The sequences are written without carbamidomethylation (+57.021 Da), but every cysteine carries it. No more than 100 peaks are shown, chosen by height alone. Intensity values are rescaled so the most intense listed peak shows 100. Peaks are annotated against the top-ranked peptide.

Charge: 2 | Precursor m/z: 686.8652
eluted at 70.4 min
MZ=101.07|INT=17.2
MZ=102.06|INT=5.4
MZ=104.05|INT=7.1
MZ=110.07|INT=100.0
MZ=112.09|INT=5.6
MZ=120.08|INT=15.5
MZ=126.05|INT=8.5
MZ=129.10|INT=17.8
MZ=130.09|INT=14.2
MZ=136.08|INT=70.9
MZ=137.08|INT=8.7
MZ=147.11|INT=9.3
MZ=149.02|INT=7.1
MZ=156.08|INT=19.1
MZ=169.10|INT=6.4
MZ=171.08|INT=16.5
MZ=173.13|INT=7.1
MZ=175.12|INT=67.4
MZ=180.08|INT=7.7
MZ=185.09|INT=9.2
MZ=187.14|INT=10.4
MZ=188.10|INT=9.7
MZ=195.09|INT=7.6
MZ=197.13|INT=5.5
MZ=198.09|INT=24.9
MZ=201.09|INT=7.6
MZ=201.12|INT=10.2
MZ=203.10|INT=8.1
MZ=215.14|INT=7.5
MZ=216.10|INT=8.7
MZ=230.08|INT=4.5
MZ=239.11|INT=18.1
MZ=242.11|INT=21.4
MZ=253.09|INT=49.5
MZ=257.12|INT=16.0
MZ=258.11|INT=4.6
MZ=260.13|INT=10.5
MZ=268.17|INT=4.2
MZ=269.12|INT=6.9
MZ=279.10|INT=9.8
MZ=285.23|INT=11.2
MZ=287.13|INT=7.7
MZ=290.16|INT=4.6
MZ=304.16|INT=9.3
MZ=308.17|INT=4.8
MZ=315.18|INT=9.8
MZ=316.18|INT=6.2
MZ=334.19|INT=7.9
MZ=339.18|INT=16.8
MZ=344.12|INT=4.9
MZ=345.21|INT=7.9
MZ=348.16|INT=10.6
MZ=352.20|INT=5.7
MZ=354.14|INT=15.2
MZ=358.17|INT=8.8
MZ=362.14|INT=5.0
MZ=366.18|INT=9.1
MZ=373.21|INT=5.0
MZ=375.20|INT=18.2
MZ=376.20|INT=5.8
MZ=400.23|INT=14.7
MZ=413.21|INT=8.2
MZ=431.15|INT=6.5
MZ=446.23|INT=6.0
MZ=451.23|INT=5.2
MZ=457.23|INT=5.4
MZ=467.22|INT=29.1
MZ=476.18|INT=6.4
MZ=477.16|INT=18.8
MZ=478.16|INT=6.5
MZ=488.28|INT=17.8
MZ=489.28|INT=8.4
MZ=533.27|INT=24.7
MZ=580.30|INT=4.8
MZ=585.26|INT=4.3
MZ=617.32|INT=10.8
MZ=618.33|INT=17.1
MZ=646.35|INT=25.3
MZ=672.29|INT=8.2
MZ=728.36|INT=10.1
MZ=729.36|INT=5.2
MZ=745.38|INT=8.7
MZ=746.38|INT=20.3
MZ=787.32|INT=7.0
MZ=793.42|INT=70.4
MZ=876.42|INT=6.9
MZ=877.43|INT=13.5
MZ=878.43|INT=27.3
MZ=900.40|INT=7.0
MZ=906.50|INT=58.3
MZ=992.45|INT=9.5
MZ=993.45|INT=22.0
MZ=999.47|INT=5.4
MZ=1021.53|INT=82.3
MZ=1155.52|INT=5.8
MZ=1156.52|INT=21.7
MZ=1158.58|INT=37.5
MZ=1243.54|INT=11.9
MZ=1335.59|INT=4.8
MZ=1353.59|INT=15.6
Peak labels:
175.12: y1 +R
304.16: y2 +E
375.20: y3 +A
446.23: y4 +A
533.27: y5 +S
646.35: y6 +I
793.42: y7 +F
906.50: y8 +I
1021.53: y9 +D
1158.58: y10 +H
215.14: b2 +LT
352.20: b3 +H
467.22: b4 +D
580.30: b5 +I
287.13: y2-NH3
358.17: y3-NH3
197.13: b2-H2O
334.19: b3-H2O
187.14: a2
173.13: IS-CO internal
201.09: AE internal
201.12: IS internal
239.11: TH internal
253.09: HD internal
354.14: THD internal
366.18: HDI internal
102.06: Imm-E
110.07: Imm-H
112.09: Imm-R-NH3
120.08: Imm-F
376.20: y3 isotope
Match: LTHDIFISAAER
Conf.: very strong
Modified residues: none | Molecular formula: C61H97N17O19 | Precursor error: +0.9 ppm | Matched intensity: 48% | From protein: Proteasome subunit beta (G4VAQ6) | Protein positions: 173-184 | Protein's organism: Schistosoma mansoni
Probably mixed in: QSYDMQELAER/2 at m/z 685.31, with b2 216.10, y4 488.28, y5 617.32, y6 745.38, y7 876.42

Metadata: The sample was taken from Schistosoma mansoni. Sample conditions: material: male head; time: adult, 45 days after mouse infection; sex: male. Digestion enzyme: trypsin.